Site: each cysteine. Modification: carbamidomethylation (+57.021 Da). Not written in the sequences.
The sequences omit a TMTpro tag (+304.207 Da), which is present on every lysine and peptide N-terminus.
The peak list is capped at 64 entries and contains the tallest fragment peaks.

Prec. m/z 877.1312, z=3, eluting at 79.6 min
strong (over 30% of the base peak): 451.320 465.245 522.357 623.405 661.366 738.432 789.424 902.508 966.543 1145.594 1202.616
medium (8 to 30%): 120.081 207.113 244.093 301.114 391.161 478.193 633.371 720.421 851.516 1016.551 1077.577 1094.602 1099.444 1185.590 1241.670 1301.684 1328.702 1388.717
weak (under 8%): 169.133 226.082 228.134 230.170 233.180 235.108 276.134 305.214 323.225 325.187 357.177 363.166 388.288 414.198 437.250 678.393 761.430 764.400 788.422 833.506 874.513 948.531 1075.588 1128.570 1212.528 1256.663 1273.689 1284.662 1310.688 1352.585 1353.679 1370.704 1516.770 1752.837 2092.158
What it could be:
1) CPVQLNEGVSFQDLDTAK, probability 0.99
Modifications: only the fixed ones | Formula: C102[13C]14H187N25[15N]4O37S | Share of listed intensity explained: 93% | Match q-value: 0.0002 | Precursor neutral mass: 2628.372 Da | Order not fixed by the main ion series: P2-V3
Fragment annotation: 789.424 = b4, 661.366 = b3, 902.508 = b5, 465.245 = b1, 451.320 = y1, 738.432 = y4, 1145.594 = b7, 623.405 = y3, 522.357 = y2, 1202.616 = b8, 966.543 = y6, 1016.551 = b6, 633.371 = a3, 851.516 = y5, 1301.684 = b9, 244.093 = int NE, 120.081 = imm F, 1328.702 = y9, 1094.602 = y7, 1185.590 = b8-NH3, 207.113 = int SF-CO, 720.421 = y4-H2O, 301.114 = int NEG, 1388.717 = b10, 478.193 = int SFQD, 1241.670 = y8, 391.161 = int FQD, 1077.577 = y7-NH3, 761.430 = a4, 1273.689 = a9, 357.177 = int LNE, 305.214 = intact tag, 1370.704 = b10-H2O, 276.134 = int FQ, 948.531 = y6-H2O, 235.108 = int SF, 325.187 = int PVQ, 228.134 = int VQ, 1310.688 = y9-H2O, 874.513 = a5, 226.082 = int NE-H2O, 833.506 = y5-H2O, 1128.570 = b7-NH3, 437.250 = a1, 1284.662 = b9-NH3, 363.166 = int SFQ, 414.198 = int LNEG

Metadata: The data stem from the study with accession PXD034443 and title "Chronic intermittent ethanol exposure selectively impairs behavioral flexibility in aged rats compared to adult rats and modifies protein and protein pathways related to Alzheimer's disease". The sample under study is from Rattus norvegicus. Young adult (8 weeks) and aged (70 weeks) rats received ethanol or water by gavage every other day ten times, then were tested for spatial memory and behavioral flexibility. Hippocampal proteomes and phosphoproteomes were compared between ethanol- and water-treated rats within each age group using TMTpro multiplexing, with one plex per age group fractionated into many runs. The sample: material: hippocampus; time: young adult (8 weeks old at start); tmt mix: ethanol gavage and water gavage rats; fraction: 22. The protease used was trypsin. The spectra were recorded on Q Exactive HF.